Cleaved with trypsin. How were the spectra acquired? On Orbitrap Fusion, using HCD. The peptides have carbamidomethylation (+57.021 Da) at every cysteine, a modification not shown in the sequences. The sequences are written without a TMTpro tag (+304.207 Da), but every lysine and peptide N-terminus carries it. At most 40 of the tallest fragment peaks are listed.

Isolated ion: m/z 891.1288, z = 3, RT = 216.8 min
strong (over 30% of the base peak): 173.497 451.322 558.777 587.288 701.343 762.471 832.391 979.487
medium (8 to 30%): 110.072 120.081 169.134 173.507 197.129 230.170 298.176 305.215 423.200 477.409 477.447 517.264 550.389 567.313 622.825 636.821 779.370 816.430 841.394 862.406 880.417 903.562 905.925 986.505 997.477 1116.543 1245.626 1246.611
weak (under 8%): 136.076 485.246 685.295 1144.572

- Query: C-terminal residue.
  It is lysine (K).

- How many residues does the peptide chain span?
  18 residues long.

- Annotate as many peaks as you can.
  451.322 → y1 +K
550.389 → y2 +V
762.471 → y4 +PD
779.370 → b4
880.417 → b5 +T
979.487 → b6 +V
1116.543 → b7 +H
558.777 → b7^2
587.288 → b8^2 +G
636.821 → b9^2 +V
701.343 → b10^2 +E
832.391 → b12^2 +FD
905.925 → b13^2 +F
862.406 → b5-H2O
169.134 → int(VP-CO)
197.129 → int(VP)
423.200 → int(HGVE)
110.072 → imm. H
120.081 → imm. F
305.215 → whole tag

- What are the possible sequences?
  1. CANETVHGVEFDFVPDVK (99%)

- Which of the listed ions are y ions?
  y1, y2 and y4.

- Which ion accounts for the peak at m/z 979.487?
  The peak at m/z 979.487 belongs to b6, i.e. the first 6 residues (CANETV), charge 1+.